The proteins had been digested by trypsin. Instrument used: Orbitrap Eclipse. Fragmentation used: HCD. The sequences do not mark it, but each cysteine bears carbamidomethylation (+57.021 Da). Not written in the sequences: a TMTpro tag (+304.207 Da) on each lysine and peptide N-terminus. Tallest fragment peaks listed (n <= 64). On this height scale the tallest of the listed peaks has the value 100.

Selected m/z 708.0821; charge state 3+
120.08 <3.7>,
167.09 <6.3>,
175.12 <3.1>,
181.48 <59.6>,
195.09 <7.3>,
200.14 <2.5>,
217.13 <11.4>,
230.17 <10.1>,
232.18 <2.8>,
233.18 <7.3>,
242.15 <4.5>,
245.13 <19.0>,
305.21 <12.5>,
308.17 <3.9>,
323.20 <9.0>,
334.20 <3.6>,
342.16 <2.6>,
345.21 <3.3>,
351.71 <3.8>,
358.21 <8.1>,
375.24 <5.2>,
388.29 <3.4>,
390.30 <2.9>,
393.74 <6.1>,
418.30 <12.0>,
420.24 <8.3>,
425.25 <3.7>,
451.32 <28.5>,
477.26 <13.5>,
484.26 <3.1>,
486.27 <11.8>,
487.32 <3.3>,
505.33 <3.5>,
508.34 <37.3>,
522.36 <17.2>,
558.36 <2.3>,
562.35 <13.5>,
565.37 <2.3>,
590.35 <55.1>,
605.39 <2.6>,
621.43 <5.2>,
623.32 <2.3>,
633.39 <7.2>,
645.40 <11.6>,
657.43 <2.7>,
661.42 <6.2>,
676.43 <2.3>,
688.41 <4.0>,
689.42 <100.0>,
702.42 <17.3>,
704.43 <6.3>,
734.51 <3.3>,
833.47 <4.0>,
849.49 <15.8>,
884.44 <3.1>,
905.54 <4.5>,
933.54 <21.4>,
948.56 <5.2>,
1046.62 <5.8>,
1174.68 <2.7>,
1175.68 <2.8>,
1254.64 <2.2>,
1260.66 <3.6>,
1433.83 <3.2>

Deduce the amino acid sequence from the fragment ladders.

The precursor m/z of 708.0821 at charge 3+ translates to a neutral mass of 2121.224 Da.

y fragments, read from the C-terminus, starting with one water and one proton (19.018):
y1 451.32: +432.30 = K(+304.21)
y2 508.34: +57.02 = G
y3 645.40: +137.06 = H
y4 702.42: +57.02 = G
y5 849.49: +147.07 = F
y6 948.56: +99.07 = V
y 1433.83: +485.27 = an unresolved gap
From: last y ion; to: whole peptide (MH+); difference: 688.40 = an unresolved gap

b series read N-terminus first; origin at a proton (1.007):
b1 420.24: +419.23 = D with the terminal +304.21
b2 477.26: +57.02 = G
b3 590.35: +113.09 = L/I
b4 689.42: +99.07 = V
b6 933.54: +244.12 = tentatively F + P, or L/I + M, order unknown
b7 1046.62: +113.08 = L/I
b8 1174.68: +128.06 = Q

These singly charged ions give only part of the sequence: DGLV[244.12]LQVFGHGK. Mass does not tell L from I, so L stands for either.

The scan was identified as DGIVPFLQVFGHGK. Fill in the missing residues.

- PF: calculated 244.121, observed 244.12
The whole peptide comes to 2121.223 Da, against 2121.224 measured.

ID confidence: 0.99
Identified fragments: 451.32 is y1; 508.34 is y2; 645.40 is y3; 323.20 is y3^2; 702.42 is y4; 351.71 is y4^2; 849.49 is y5; 425.25 is y5^2; 948.56 is y6; 1433.83 is y10; 420.24 is b1; 477.26 is b2; 590.35 is b3; 689.42 is b4; 933.54 is b6; 1046.62 is b7; 1174.68 is b8; 562.35 is a3; 661.42 is a4; 905.54 is a6; 167.09 is internal GH-28; 195.09 is internal GH; 217.13 is internal PF-28; 242.15 is internal LQ; 245.13 is internal PF; 342.16 is internal FGH; 358.21 is internal PFL; 486.27 is internal PFLQ; 120.08 is immonium F; 305.21 is whole tag; 1175.68 is b8 iso1